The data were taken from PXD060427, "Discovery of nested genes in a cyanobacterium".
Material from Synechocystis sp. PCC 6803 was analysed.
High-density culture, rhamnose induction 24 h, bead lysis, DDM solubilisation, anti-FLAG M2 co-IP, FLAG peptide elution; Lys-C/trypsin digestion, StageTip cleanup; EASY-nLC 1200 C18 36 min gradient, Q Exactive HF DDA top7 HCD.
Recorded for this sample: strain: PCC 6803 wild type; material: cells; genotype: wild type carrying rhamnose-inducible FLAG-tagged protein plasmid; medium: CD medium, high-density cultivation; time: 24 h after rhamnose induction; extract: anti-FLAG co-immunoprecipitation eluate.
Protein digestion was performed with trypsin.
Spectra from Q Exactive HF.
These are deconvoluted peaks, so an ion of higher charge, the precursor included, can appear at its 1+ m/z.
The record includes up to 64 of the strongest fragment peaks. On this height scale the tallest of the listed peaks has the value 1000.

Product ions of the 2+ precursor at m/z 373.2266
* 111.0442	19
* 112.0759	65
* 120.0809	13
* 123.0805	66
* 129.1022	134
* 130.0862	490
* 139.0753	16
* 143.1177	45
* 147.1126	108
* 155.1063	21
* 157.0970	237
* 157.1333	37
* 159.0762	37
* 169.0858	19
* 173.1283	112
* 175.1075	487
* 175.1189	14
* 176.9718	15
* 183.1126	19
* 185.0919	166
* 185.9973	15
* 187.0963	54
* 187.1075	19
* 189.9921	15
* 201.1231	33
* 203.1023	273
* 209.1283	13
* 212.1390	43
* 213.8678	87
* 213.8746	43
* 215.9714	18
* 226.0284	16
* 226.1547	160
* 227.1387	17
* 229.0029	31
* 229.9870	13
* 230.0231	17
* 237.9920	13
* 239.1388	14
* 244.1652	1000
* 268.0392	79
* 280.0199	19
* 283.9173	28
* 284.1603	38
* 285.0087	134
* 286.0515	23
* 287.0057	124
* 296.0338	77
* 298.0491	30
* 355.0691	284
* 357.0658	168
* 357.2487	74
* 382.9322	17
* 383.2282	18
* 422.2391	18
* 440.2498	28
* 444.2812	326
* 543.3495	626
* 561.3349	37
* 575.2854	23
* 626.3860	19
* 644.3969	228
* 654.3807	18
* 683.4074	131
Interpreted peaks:
- 147.1126: y1
- 244.1652: y2
- 357.2487: y3
- 444.2812: y4
- 543.3495: y5
- 644.3969: y6
- 203.1023: b2
- 129.1022: y1-18
- 130.0862: y1-17
- 226.1547: y2-18
- 227.1387: y2-17
- 626.3860: y6-18
- 185.0919: b2-18
- 284.1603: b3-18
- 175.1075: a2
- 173.1283: internal TV-28
- 183.1126: internal TV-18
- 187.1075: internal VS
- 201.1231: internal TV
Candidate: TTVSLPK
Probability correct: 99%
Error: +0.7 ppm
Species: Synechocystis sp.
Observed mass: 744.439 Da